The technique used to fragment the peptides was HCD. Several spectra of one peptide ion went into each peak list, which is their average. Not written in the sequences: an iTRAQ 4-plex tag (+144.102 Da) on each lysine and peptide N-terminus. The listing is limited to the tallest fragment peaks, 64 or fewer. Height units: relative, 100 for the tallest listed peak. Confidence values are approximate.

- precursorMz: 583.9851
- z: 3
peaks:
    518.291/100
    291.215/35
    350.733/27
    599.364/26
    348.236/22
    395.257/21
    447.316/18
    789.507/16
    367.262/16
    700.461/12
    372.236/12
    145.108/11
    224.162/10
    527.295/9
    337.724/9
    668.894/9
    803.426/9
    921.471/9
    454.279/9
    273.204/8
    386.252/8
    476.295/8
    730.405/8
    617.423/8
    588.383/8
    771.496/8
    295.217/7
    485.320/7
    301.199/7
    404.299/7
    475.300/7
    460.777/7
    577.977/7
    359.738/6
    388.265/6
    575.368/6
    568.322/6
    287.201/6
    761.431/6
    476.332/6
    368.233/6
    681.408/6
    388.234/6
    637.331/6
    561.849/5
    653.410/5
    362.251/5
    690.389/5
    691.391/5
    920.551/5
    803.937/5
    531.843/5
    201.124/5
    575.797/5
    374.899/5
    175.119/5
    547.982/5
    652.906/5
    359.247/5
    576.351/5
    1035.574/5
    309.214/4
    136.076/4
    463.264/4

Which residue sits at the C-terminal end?
Arginine, written R.

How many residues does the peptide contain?
The peptide is 13 residues long.

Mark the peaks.
599.364 -> b5, 447.316 -> y2, 372.236 -> b3, 145.108 -> cleaved tag, 224.162 -> y2++, 921.471 -> y6, 273.204 -> a2, 730.405 -> b6, 485.320 -> b4, 301.199 -> b2, 577.977 -> parent-H2O+++, 691.391 -> y4, 175.119 -> y1

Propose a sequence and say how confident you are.
1. GVAINMVTEEDKR (confidence 99%)